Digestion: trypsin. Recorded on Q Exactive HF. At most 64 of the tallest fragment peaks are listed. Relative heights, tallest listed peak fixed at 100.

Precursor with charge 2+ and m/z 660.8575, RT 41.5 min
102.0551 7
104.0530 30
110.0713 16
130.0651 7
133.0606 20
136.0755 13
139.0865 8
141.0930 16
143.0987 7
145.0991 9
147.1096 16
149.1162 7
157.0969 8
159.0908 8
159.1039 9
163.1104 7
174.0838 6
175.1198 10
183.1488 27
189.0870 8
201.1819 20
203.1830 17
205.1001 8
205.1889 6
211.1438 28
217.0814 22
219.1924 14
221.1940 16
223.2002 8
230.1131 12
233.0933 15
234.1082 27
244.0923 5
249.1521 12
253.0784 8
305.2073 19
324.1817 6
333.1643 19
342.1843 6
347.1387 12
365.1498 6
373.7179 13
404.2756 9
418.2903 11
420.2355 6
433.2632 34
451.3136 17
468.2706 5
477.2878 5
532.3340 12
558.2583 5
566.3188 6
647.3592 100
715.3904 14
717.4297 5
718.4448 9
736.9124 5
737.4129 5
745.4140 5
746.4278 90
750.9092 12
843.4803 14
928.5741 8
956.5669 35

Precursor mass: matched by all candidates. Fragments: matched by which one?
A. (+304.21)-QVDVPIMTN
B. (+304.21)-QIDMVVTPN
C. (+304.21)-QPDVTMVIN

A fits best.

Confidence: 0.99
Peak assignments: {"104.0530": "immonium M", "133.0606": "y1", "183.1488": "int. PI-CO", "205.1001": "int. MT-CO", "211.1438": "int. PI", "217.0814": "y2-NH3", "233.0933": "int. MT", "234.1082": "y2", "305.2073": "tag ion", "342.1843": "int. PIM", "347.1387": "y3-H2O", "365.1498": "y3", "433.2632": "b1", "532.3340": "b2", "558.2583": "y5-NH3", "647.3592": "b3", "746.4278": "b4", "843.4803": "b5", "928.5741": "a6", "956.5669": "b6"}